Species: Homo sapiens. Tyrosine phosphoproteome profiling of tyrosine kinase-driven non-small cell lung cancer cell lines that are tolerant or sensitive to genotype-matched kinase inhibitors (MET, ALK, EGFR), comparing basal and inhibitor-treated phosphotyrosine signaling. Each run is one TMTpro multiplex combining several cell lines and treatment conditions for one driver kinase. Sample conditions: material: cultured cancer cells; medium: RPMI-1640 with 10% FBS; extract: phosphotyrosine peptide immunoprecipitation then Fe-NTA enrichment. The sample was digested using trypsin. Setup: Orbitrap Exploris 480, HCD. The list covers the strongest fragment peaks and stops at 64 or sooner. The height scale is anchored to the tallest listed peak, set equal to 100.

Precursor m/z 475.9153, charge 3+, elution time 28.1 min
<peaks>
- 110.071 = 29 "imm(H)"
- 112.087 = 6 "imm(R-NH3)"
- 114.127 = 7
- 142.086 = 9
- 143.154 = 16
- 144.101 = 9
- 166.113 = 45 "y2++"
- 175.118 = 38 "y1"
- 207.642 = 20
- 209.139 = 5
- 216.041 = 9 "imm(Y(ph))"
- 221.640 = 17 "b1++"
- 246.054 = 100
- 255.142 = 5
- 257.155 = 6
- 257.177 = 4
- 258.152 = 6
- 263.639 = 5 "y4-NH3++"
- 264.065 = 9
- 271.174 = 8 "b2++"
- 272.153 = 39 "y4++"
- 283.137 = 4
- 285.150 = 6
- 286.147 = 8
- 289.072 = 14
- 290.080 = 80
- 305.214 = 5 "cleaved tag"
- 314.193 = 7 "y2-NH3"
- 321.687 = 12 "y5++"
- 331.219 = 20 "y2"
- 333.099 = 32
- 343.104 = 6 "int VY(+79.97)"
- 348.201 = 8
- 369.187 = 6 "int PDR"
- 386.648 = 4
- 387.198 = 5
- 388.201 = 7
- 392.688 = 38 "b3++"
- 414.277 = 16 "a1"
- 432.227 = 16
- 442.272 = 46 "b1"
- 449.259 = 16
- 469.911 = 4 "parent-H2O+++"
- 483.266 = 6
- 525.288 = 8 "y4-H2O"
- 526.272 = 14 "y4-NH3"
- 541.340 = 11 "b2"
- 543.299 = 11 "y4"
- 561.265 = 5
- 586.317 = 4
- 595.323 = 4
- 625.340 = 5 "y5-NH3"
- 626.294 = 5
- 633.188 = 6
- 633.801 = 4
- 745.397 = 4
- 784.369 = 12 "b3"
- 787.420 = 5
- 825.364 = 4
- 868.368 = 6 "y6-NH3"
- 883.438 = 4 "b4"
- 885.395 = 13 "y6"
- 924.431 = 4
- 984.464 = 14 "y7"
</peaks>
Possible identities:
1) (+304.21)-HVY(+79.97)VPDRR, confident
Mods: a TMTpro tag on the N-terminus and phosphorylation on Y3 | Matched intensity: 50% | Backbone bonds with an ion: 6 of 7 | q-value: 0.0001 | Species: Homo sapiens | Neutral mass: 1424.724 Da